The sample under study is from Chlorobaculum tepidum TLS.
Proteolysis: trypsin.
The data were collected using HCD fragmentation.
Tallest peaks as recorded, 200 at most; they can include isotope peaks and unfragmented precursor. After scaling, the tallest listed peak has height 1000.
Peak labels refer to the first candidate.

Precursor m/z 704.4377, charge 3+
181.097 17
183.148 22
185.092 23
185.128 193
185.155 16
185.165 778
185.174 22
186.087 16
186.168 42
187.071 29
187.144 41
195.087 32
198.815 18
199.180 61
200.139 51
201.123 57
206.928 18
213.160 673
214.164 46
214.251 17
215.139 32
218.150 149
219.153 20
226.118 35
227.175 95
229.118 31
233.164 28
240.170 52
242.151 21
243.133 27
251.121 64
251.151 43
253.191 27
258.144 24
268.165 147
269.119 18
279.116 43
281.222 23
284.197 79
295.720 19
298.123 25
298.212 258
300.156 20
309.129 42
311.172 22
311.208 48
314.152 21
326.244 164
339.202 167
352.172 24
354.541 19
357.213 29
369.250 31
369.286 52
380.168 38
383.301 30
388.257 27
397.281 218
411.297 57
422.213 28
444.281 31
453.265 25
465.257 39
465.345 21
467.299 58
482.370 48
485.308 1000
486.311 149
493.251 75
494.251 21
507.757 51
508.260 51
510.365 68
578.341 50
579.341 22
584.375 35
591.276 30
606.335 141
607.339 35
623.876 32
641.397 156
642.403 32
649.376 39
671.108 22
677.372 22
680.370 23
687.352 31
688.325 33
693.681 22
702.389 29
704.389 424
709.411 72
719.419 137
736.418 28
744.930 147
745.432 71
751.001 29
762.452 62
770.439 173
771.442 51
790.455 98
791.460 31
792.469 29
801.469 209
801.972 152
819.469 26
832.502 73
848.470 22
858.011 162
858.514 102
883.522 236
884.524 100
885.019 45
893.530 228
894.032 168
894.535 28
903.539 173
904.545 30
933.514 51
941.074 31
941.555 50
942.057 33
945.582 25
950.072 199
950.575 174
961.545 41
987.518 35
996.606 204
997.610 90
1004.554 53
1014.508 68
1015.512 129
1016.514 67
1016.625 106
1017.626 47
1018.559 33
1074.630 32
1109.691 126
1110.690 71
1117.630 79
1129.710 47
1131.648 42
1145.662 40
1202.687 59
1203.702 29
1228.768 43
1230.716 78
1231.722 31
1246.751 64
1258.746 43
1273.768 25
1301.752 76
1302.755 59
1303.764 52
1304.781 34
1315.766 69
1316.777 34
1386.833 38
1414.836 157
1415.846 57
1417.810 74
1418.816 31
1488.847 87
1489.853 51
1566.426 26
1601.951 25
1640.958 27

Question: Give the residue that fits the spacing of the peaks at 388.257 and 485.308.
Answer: The gap comes to 97.051. The residue that fits is proline (P), residue mass 97.053.

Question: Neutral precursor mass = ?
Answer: 2110.291 Da, calculated as (m/z − 1.00728) × 3.

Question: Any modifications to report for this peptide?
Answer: None to report.

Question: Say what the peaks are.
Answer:
y5	485.308
a2	185.165
b2	213.160
int. IIA	298.212
y9	883.522
y18^2	893.530
b4	397.281
y16^2	801.469
y10	996.606
y19^2	950.072
int. IA	185.128
y19^2 iso1	950.575
y8	770.439
y18^2 iso1	894.032
int. PGLA	339.202
b3	326.244
y17^2	858.011
y7	641.397
y16^2 iso1	801.972
y5 iso1	486.311
y2	218.150
y15^2	744.930
int. PGL	268.165
y11	1109.691
y17^2 iso1	858.514
y9 iso1	884.524
int. II	227.175
y10 iso1	997.610
y15	1488.847
y14	1417.810
y14^2	709.411
y11 iso1	1110.690
y15^2 iso1	745.432
b5	510.365
y12	1246.751
int. II-28	199.180
int. IIAL	411.297
y2-17	201.123
a4	369.286
y2-18	200.139
y8 iso1	771.442
y15 iso1	1489.853
y19-17^2	941.555
a5	482.370
b2 iso1	214.164
int. HL	251.151
b12	1228.768
int. NGH	309.129
a2 iso1	186.168
int. ANGH	380.168
y6	584.375
y19-17^2 iso1	942.057
y7 iso1	642.403
int. GH	195.087
int. LE-28	215.139
y12^2	623.876
y14 iso1	1418.816
int. ALLA	369.250
y19-18^2	941.074
int. EG	187.071
y15-17^2	736.418
y18^2 iso2	894.535
int. NGHL	422.213
y4	388.257
int. LE	243.133
int. GVPG	311.172
int. GLA	242.151
y2 iso1	219.153
int. LEG	300.156
int. AN	186.087

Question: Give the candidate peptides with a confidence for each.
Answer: VIIALLANGHLLLEGVPGLAK
P(correct): 99%

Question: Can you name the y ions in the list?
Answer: y2, y4, y5, y6, y7, y8, y9, y10, y11, y12, y14, y15, y16, y17, y18 and y19.

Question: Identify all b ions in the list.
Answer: b2, b3, b4, b5 and b12.

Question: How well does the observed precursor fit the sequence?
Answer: Error in ppm: +1.6 (calculated m/z 704.4365).

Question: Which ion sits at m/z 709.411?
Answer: m/z 709.411 is due to y14^2, that is, the last 14 residues (NGHLLLEGVPGLAK), charge 2+.